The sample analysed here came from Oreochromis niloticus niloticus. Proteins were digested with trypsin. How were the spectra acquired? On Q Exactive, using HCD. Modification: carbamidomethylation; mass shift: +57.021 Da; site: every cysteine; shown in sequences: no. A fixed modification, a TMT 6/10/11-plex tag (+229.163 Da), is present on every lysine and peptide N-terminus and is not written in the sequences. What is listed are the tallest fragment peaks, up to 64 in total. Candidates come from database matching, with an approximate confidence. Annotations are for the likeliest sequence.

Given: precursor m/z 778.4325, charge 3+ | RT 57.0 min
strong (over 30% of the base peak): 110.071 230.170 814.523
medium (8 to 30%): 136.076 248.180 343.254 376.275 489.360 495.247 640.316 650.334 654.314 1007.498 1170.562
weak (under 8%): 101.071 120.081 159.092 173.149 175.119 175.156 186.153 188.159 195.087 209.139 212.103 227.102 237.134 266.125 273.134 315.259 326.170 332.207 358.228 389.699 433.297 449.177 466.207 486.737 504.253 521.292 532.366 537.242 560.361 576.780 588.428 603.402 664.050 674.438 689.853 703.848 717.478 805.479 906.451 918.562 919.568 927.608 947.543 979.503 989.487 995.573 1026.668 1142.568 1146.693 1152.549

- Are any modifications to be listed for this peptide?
  Negative.

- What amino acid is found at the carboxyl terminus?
  K = lysine.

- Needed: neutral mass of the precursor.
  From (m/z − 1.00728) × 3 we get 2332.276 Da.

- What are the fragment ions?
  110.071 [imm H], 230.170 [intact tag], 814.523 [y5], 136.076 [imm Y], 376.275 [y1], 654.314 [b8(2+)], 1170.562 [b7], 1007.498 [b6], 489.360 [y2], 650.334 [b3], 927.608 [y6], 227.102 [PE internal], 326.170 [PEV internal], 588.428 [y3], 989.487 [b6-18], 906.451 [b5], 358.228 [b1], 1152.549 [b7-18], 521.292 [b2], 237.134 [HV internal], 209.139 [HV-28 internal], 101.071 [imm Q], 703.848 [b9(2+)], 1026.668 [y7], 1142.568 [a7], 979.503 [a6]

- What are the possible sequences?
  {"QYEQQTYHVIPEVIK": "99%"}

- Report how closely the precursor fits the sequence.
  Expected m/z 778.4350; deviation -3.3 ppm.

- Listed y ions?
  y1, y2, y3, y5, y6 and y7.

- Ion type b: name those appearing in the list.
  b1, b2, b3, b5, b6, b7, b8 and b9.